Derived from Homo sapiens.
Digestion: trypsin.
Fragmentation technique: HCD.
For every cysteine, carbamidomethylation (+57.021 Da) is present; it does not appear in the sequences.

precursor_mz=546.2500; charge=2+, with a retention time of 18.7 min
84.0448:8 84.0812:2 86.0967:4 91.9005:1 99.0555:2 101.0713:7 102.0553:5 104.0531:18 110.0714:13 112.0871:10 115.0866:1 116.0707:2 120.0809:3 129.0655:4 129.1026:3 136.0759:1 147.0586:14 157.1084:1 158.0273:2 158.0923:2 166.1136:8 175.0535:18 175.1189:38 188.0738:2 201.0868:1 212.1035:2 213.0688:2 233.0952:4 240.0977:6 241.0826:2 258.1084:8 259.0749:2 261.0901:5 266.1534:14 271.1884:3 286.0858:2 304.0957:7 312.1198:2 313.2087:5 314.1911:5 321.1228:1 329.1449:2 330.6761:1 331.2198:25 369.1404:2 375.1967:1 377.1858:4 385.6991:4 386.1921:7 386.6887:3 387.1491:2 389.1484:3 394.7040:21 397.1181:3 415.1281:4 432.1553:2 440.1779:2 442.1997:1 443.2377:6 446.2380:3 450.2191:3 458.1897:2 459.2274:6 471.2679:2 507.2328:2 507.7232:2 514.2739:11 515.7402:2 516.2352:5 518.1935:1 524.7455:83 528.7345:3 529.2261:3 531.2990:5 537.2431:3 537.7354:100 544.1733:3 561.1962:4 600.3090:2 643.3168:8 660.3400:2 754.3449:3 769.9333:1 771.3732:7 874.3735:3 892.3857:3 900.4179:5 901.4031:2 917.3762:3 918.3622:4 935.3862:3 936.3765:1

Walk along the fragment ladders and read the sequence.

The precursor is at m/z 546.2500, its charge is 2+, and its neutral mass is 1090.485 Da.

For the y series, read from the C-terminus and start from water plus a proton (19.018):
y1 175.1189: +156.1011 = R
y2 331.2198: +156.1009 = R
y4 531.2990: +200.0792 = a gap (could be A + E, in either order)
y5 660.3400: +129.0410 = E
Mass difference, last y ion to MH+: 431.15 = an unresolved gap

Start at 1.007 (a proton) and follow the b series from the N-terminus:
b? 175.0535: +174.0462 = possibly S + S
b? 304.0957: +129.0422 = E
b? 432.1553: +128.0596 = Q
b? 561.1962: +129.0409 = E
b? 917.3762: +356.1800 = an unresolved gap
Delta mass, final b ion to full peptide (MH+ minus water): 156.11 = R

The steps fix {174.0462}EQE{200.0792}RR, where a mass stands for residues that they leave open.

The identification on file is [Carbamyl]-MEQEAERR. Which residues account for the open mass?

The gap of 174.0462 is [Carbamyl]-M, calculated 174.046.
The gap of 200.0792 is AE, calculated 200.080.
The peptide's calculated mass is 1090.483 Da.

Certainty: 99%
What each peak is:
m/z 84.0448: immonium E-18
m/z 101.0713: immonium Q
m/z 102.0553: immonium E
m/z 104.0531: immonium M
m/z 112.0871: immonium R-17
m/z 147.0586: a1
m/z 157.1084: y1-18
m/z 158.0923: y1-17
m/z 175.0535: b1
m/z 175.1189: y1
m/z 201.0868: internal-EA
m/z 240.0977: internal-EQ-18
m/z 258.1084: internal-EQ
m/z 266.1534: y4^2+
m/z 286.0858: b2-18
m/z 304.0957: b2
m/z 313.2087: y2-18
m/z 314.1911: y2-17
m/z 329.1449: internal-QEA
m/z 330.6761: y5^2+
m/z 331.2198: y2
m/z 369.1404: internal-EQE-18
m/z 385.6991: y6-18^2+
m/z 386.1921: y6-17^2+
m/z 387.1491: internal-EQE
m/z 394.7040: y6^2+
m/z 415.1281: b3-17
m/z 432.1553: b3
m/z 443.2377: y3-17
m/z 450.2191: y7-18^2+
m/z 458.1897: internal-EQEA
m/z 459.2274: y7^2+
m/z 514.2739: y4-17
m/z 531.2990: y4
m/z 537.2431: precursor-18^2+
m/z 537.7354: precursor-17^2+
m/z 544.1733: b4-17
m/z 561.1962: b4
m/z 643.3168: y5-17
m/z 660.3400: y5
m/z 771.3732: y6-17
m/z 900.4179: y7-17
m/z 917.3762: b7